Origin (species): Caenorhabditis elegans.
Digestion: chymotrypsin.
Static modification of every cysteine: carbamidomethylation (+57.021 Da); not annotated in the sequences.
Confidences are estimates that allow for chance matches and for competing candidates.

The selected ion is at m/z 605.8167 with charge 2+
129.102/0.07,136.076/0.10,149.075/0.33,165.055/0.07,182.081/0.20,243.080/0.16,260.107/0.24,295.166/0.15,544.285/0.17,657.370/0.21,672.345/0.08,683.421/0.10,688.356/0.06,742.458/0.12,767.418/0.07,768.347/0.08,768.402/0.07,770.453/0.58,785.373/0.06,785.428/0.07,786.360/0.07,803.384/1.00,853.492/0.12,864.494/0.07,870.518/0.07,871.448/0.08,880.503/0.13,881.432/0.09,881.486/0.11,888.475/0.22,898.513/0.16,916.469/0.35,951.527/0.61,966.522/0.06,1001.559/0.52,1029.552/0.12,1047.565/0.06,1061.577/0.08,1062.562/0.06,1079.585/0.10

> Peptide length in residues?
10 residues long.

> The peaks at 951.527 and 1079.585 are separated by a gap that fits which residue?
Observed 128.058, residue mass 128.059, matched to glutamine (Q).

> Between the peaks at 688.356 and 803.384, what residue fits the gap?
Here the gap is 115.028, a match for aspartate (D) with its residue mass of 115.027.

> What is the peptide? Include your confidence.
MQSGRKDILY
Confidence: confident
Other contenders: none found

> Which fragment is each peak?
immonium Y (136.076), y1 (182.081), b2-NH3 (243.080), b2 (260.107), y2 (295.166), b6 (688.356), b7-H2O (785.373), b7-NH3 (786.360), b7 (803.384), y7 (864.494), a8 (888.475), b8 (916.469), y8 (951.527), a9 (1001.559), b9 (1029.552), y9-H2O (1061.577), y9-NH3 (1062.562), y9 (1079.585)

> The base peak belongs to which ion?
m/z 803.384 is labelled b7, which refers to the first 7 residues (MQSGRKD), charge 1+.

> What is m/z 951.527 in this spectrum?
What appears at m/z 951.527 is y8, namely the last 8 residues (SGRKDILY), charge 1+.

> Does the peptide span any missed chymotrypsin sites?
1 skipped, after L9.